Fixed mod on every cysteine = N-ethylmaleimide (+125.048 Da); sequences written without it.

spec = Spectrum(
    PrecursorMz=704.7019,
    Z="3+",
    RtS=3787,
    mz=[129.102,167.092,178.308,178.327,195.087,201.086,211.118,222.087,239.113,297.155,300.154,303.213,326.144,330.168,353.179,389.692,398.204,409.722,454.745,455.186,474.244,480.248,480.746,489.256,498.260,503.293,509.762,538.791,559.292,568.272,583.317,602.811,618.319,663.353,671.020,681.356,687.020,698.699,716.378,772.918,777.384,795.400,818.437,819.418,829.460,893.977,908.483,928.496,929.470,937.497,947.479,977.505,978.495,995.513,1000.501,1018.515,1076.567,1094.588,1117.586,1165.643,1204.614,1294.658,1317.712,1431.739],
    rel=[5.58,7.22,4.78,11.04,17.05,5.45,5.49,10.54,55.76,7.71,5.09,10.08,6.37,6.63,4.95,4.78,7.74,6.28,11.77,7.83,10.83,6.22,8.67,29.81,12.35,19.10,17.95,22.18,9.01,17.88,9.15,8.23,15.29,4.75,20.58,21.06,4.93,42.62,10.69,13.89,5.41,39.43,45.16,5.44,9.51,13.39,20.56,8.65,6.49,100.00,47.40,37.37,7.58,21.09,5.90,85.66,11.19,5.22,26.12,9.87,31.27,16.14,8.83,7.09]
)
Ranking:
1. THSELLNLSVAEISDAERK, 0.99
Precursor error: -0.9 ppm
Intensity explained: 91%
Bonds covered: 16 of 18
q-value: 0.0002
Organism: Rhodotorula toruloides
Measured neutral mass: 2111.084 Da
Peak assignments: 937.497: y17^2+; 1018.515: y9; 239.113: b2; 947.479: y8; 818.437: y7; 698.699: precursor-H2O^3+; 795.400: b7; 977.505: b9-H2O; 1204.614: y11; 489.256: b9-H2O^2+; 1117.586: y10; 538.791: b10-H2O^2+; 995.513: b9; 681.356: b6; 671.020: y18^3+; 908.483: b8; 503.293: y4; 509.762: y9^2+; 568.272: b5; 1294.658: b12; 618.319: y5; 772.918: y14^2+; 893.977: y16^2+; 498.260: b9^2+; 454.745: b8^2+; 1076.567: b10-H2O; 474.244: y8^2+; 716.378: y13^2+; 303.213: y2; 829.460: y15^2+; 583.317: b11^2+; 559.292: y10^2+; 1317.712: y12; 928.496: y17-H2O^2+; 602.811: y11^2+; 455.186: b4; 398.204: b7^2+; 978.495: b9-NH3; 1431.739: y13; 330.168: int(SEL); 929.470: y8-H2O; 326.144: b3; 409.722: y7^2+; 1000.501: y9-H2O; 129.102: y1-H2O; 211.118: a2; 201.086: int(AE); 777.384: b7-H2O; 1094.588: b10; 300.154: int(VAE); 353.179: y6^2+; 389.692: b7-NH3^2+; 663.353: b6-H2O

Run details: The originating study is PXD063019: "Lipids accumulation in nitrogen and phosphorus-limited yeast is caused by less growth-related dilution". Species listed for the study: Yarrowia lipolytica and Rhodotorula toruloides. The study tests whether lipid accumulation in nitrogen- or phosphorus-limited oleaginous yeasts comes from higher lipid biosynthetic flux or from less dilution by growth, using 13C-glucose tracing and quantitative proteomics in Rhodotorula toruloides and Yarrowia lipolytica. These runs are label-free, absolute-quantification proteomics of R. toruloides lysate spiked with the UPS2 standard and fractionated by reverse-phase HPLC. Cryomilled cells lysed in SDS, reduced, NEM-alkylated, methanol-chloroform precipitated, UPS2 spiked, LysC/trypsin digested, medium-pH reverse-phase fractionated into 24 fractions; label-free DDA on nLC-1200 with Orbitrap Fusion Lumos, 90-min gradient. Experimental condition: strain: IFO0880; material: cells; method: label-free data-dependent acquisition, Orbitrap Fusion Lumos. Proteolytic enzyme: trypsin. Frag. method: HCD.